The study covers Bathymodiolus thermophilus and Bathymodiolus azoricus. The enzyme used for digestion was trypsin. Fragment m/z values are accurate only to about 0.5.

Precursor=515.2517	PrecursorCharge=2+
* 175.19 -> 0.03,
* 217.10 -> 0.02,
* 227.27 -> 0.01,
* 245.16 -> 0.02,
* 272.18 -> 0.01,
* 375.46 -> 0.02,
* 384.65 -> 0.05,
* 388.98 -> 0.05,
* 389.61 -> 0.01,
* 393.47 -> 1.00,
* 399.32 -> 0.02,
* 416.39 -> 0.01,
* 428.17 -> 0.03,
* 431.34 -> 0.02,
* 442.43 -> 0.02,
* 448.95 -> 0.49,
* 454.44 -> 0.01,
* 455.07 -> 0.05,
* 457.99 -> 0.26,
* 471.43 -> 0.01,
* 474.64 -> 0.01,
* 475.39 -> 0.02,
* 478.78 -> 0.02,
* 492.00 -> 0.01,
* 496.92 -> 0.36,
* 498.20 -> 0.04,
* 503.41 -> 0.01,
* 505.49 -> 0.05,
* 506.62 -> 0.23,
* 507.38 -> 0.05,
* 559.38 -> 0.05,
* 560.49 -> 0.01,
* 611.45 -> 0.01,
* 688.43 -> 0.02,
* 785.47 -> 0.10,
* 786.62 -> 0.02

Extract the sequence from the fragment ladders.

With m/z 515.2517 and charge 2+, the precursor has a neutral mass of 1028.489 Da.

y series, read from the C-terminus, beginning at water plus a proton (19.018):
y1 175.19: +156.17 = R
y3 431.34: +256.15 = perhaps K/Q + K/Q
y4 559.38: +128.04 = K/Q
y5 688.43: +129.05 = E
y6 785.47: +97.04 = P
From the last y ion up to MH+: 244.03 = a mass that would fit D + E, or F + P, or L/I + M, or M(+15.99) + P

Partial sequence: [gap 244.03]PE(K/Q)[gap 256.15]R.

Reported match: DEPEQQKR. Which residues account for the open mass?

244.03 Da is DE, whose residues add up to 244.070.
256.15 Da is QK, whose residues add up to 256.154.
The peptide's calculated mass is 1028.489 Da.

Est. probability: 99%
Peak labels: 175.19 -> y1, 393.47 -> y6(2+), 431.34 -> y3, 448.95 -> y7-H2O(2+), 457.99 -> y7(2+), 506.62 -> parent-H2O(2+), 559.38 -> y4, 560.49 -> y4+i, 688.43 -> y5, 785.47 -> y6, 786.62 -> y6+i